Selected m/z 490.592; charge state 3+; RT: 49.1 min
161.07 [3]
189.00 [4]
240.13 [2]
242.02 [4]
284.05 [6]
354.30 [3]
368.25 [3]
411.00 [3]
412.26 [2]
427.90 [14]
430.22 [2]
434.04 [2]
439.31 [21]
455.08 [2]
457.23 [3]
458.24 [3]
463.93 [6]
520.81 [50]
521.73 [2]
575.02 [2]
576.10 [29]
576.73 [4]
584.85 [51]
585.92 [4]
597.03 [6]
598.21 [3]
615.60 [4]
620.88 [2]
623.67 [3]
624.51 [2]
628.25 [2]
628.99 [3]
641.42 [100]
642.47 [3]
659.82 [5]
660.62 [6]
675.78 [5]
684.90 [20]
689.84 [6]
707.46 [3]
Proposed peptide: TSLQYGIMC[Carbamidomethyl]LKR 0.99
Mods: carbamidomethylation on C9
Molecular formula: C63H108N18O18S2
Calculated monoisotopic mass: 1468.7530 Da
Matched intensity: 75%
Backbone bonds with an ion: 5 of 11
Neutral mass: 1468.754 Da
Identified fragments: 161.07 a2, 189.00 b2, 284.05 b3-H2O, 427.90 y10+++, 430.22 b4, 439.31 y7++, 520.81 y8++, 576.10 y4 or b5-NH3, 584.85 y9++, 641.42 y10++, 684.90 y11++

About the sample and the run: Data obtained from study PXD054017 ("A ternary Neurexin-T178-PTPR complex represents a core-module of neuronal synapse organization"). The study's record names Mus musculus and Rattus norvegicus. Experimental condition: material: brain membrane fraction; genotype: NRX3 knockout; treatment: affinity purification with anti-NRX3; method: Orbitrap Elite, CID top10. The sample was digested using trypsin. Which fragmentation method? CID. Low-resolution MS/MS; allow 0.5 m/z on fragment masses.